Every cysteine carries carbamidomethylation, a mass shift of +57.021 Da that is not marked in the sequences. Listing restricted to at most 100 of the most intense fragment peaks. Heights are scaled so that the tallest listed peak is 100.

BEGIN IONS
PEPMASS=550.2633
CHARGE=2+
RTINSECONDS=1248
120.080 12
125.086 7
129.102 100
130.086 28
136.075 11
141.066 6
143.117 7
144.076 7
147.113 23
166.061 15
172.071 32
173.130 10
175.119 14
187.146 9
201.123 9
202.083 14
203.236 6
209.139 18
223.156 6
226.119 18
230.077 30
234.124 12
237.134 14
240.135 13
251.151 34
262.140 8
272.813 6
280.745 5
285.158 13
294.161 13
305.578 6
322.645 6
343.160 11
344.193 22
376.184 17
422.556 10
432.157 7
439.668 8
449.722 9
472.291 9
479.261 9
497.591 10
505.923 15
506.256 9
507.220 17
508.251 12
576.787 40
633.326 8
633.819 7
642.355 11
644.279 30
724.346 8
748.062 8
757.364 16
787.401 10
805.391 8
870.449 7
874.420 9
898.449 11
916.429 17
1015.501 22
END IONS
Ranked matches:
#1 NDIIHMNDK	almost certain, 99%
Modified residues: none; Precursor error: -0.7 ppm; Cleavages seen: 7 of 8; Precursor neutral mass: 1098.512 Da
Explained peaks: y1-H2O 129.102, b2 230.077, y5 644.279, y1-NH3 130.086, y1 147.113, y4 507.220, y3 376.184, y6 757.364, a2 202.083, b3 343.160, DIIH internal 479.261, b6 724.346, y2 262.140, y7 870.449, y5(2+) 322.645

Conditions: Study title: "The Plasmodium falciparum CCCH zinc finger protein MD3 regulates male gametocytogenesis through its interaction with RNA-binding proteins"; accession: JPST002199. Recorded for this sample: organism: Plasmodium falciparum. Peptides were generated by digestion with trypsin. Fragmentation technique: HCD.